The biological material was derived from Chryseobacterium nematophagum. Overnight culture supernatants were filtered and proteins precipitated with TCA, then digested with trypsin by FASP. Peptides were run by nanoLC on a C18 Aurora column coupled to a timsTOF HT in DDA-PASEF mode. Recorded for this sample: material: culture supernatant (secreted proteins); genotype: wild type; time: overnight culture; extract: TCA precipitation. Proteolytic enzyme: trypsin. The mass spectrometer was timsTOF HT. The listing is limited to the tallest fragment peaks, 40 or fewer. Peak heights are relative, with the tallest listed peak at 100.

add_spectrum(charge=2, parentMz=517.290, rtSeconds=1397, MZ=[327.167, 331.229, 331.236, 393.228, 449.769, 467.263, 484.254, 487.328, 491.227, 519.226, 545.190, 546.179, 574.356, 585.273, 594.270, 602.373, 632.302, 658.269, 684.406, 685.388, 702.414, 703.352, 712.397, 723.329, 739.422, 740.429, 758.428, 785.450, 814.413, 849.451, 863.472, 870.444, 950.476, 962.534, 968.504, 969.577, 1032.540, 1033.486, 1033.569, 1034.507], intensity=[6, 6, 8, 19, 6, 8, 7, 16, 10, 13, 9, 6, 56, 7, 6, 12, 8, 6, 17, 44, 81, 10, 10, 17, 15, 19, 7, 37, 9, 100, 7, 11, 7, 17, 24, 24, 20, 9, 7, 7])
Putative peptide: ALM(+15.99)QSGVIAK
Match confidence: near certain, 99%
Intensity explained: 57%
Bonds covered: 6 of 9
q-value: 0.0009
Protein: Gliding motility lipoprotein GldJ (gldJ, A0A3M7TE84)
Location: 188-197
Organism: Chryseobacterium nematophagum
Observed mass: 1032.565 Da
Residues whose order the peaks leave open: G6-V7, I8-K10
Peaks accounted for: 331.24: y3, 487.33: y5, 574.36: y6, 684.41: y7-18, 685.39: y7-17, 702.41: y7, 703.35: b7, 785.45: y8-64, 849.45: y8, 870.44: b9-17, 962.53: y9, 1033.57: prec